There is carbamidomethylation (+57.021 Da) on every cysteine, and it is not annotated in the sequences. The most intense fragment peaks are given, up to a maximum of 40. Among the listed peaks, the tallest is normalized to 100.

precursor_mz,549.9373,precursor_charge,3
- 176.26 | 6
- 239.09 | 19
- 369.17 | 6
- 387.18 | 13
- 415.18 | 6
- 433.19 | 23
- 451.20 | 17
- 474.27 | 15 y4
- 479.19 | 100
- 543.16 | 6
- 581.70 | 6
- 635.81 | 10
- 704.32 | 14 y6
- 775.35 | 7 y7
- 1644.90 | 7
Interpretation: GDNQLVVFADDTTPR (uncertain)
Precursor neutral mass: 1646.790 Da

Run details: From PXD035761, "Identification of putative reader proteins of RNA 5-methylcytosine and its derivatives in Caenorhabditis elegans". The sample was prepared from Caenorhabditis elegans. Experimental condition: material: whole worm lysate, RNA bait pulldown; time: gravid adult; medium: NGM plates with E. coli HB101. The digestion used trypsin. The spectra were recorded on Q Exactive. The peak lists were processed by MaxQuant, which moves fragments of known charge to their 1+ m/z.